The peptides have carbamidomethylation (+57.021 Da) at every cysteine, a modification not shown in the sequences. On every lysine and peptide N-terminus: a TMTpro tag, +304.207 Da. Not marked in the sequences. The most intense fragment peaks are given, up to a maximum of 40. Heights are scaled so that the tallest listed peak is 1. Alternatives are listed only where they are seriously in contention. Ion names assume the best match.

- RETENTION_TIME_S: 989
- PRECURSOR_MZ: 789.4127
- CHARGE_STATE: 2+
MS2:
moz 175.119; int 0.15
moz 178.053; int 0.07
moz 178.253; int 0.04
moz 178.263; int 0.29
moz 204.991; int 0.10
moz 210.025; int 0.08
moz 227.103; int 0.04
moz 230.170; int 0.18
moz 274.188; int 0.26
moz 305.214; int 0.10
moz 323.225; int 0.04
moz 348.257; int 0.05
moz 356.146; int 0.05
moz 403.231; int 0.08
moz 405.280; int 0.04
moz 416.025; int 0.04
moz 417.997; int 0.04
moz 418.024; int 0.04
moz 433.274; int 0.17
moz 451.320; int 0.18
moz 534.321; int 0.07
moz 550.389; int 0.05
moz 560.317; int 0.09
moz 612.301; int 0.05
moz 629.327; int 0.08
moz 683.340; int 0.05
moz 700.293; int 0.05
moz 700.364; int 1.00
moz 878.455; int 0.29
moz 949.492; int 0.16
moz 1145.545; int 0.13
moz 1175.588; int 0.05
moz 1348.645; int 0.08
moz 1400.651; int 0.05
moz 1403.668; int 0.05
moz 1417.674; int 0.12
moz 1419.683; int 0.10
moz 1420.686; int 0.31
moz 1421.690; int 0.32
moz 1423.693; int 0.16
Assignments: 175.119 -> y1; 274.188 -> y2; 403.231 -> y3; 629.327 -> y5; 700.364 -> y6; 1145.545 -> y10; 433.274 -> b1; 534.321 -> b2; 878.455 -> b5; 949.492 -> b6; 1175.588 -> b8; 612.301 -> y5-NH3; 683.340 -> y6-NH3; 405.280 -> a1; 227.103 -> PE internal; 356.146 -> PEE internal; 305.214 -> intact tag
Interpretation: QTTQDAPEEVR (confidence 0.99)
PTMs: only the fixed ones
Intensity explained: 53%
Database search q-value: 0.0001

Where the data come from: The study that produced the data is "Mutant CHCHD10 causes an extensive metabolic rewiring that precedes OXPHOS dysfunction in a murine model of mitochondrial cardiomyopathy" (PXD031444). In terms of species, the sample is from Mus musculus. Experimental condition: material: heart. Digestion was done with trypsin. Instrument and fragmentation method: Orbitrap Fusion Lumos, HCD.